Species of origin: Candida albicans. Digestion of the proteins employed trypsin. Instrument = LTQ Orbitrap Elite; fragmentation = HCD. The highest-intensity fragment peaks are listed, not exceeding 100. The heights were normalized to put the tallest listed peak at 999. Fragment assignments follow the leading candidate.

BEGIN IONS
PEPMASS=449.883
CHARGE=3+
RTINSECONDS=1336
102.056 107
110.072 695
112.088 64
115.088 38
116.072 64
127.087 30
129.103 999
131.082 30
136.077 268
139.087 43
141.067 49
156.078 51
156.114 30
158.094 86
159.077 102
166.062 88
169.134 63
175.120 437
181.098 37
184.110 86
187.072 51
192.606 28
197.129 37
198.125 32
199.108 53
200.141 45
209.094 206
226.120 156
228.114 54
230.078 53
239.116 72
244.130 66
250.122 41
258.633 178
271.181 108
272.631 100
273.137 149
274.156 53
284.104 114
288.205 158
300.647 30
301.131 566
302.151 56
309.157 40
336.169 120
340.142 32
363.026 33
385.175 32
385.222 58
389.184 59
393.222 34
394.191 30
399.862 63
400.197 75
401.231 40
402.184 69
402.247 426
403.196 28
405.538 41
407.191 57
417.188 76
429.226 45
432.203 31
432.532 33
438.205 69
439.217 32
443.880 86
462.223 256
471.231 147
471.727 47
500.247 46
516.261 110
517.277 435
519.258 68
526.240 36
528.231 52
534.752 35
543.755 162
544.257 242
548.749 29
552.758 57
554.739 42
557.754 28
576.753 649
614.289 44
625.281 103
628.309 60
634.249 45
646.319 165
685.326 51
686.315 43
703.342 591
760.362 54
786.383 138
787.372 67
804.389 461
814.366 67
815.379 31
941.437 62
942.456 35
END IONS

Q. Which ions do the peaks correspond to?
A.
mz,ion
175.120,y1
288.205,y2
402.247,y3
517.277,y4
646.319,y5
703.342,y6
804.389,y7
471.231,y8 2+
552.758,y9 2+
244.130,b2
407.191,b3
544.257,b4
272.631,b4 2+
158.094,y1-NH3
271.181,y2-NH3
385.222,y3-NH3
500.247,y4-NH3
628.309,y5-H2O
685.326,y6-H2O
686.315,y6-NH3
786.383,y7-H2O
462.223,y8-H2O 2+
543.755,y9-H2O 2+
226.120,b2-H2O
389.184,b3-H2O
526.240,b4-H2O
516.261,a4
443.880,precursor-H2O 3+
131.082,internal TG-CO
141.067,internal TG-H2O
159.077,internal TG
187.072,internal GE
230.078,internal DN
239.116,internal HT
273.137,internal YH-CO
301.131,internal YH
429.226,internal KYH
102.056,imm. E
110.072,imm. H
112.088,imm. R-NH3
136.077,imm. Y

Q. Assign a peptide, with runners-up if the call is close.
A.
- DKYHTGEDNIR | 0.99